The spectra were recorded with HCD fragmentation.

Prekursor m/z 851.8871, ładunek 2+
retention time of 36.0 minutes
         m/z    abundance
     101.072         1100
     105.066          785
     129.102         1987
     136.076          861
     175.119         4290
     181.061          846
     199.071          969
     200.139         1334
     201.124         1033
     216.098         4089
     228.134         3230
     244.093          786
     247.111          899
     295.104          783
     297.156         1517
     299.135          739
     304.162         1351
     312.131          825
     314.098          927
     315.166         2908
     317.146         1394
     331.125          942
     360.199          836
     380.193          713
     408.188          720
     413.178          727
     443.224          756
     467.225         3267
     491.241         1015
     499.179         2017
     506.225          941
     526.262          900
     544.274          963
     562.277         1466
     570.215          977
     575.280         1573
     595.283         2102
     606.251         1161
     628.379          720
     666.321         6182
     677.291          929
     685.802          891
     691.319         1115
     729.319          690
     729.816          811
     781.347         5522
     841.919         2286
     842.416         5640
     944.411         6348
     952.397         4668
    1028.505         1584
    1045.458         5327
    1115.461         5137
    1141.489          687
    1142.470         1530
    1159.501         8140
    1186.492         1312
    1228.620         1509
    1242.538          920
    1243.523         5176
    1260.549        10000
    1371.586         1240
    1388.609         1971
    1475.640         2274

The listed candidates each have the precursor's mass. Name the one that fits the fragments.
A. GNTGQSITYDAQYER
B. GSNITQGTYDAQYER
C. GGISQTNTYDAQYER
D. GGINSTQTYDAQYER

Answer: C, GGISQTNTYDAQYER.

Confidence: secure
Assignments: {"101.072": "immonium Q", "136.076": "immonium Y", "175.119": "y1", "200.139": "a3", "201.124": "int(IS)", "216.098": "int(SQ)", "228.134": "b3", "297.156": "b4-H2O", "299.135": "int(SQT-H2O)", "304.162": "y2", "315.166": "b4", "317.146": "int(SQT)", "443.224": "b5", "467.225": "y3", "526.262": "b6-H2O", "544.274": "b6", "595.283": "y4", "666.321": "y5", "685.802": "y11-H2O²⁺", "729.319": "y12-H2O²⁺", "729.816": "y12-NH3²⁺", "781.347": "y6", "944.411": "y7", "1045.458": "y8", "1141.489": "y9-H2O", "1142.470": "y9-NH3", "1159.501": "y9", "1242.538": "y10-H2O", "1243.523": "y10-NH3", "1260.549": "y10", "1371.586": "y11-NH3", "1388.609": "y11", "1475.640": "y12"}